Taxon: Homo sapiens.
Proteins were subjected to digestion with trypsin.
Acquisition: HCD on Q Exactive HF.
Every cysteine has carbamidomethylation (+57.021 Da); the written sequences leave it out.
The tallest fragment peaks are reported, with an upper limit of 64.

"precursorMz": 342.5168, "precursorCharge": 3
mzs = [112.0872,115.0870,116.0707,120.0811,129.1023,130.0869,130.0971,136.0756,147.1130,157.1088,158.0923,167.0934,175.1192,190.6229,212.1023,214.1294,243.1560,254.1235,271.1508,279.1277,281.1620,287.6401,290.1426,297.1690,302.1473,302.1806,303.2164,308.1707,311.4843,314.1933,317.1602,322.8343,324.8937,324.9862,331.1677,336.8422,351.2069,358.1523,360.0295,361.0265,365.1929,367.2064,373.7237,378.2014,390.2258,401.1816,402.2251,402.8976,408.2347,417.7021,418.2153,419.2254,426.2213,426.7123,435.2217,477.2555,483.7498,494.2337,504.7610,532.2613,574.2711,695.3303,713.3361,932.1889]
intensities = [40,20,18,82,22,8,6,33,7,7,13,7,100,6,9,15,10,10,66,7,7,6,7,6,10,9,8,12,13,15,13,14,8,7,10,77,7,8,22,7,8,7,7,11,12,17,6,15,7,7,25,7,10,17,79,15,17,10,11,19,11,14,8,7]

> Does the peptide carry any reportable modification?
No.

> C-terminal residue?
R (arginine).

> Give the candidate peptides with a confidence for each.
{"RNFNYRR": 0.99}

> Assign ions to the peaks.
y1 (175.1192); y5^2+ (378.2014); y6^2+ (435.2217); b2 (271.1508); b3 (418.2153); b4 (532.2613); b5 (695.3303); b6^2+ (426.2213); y1-H2O (157.1088); y1-NH3 (158.0923); y2-NH3 (314.1933); y3-NH3 (477.2555); y6-NH3^2+ (426.7123); b2-NH3 (254.1235); b6-NH3^2+ (417.7021); a2 (243.1560); a3 (390.2258); parent-NH3^3+ (336.8422); imm R-NH3 (112.0872); imm F (120.0811); imm Y (136.0756)

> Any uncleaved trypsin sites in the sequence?
2, after R1 and R6.

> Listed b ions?
b2, b3, b4, b5 and b6.

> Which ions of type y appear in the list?
y1, y5 and y6.

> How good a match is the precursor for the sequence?
With a calculated m/z of 342.5178, the error comes to -2.8 ppm.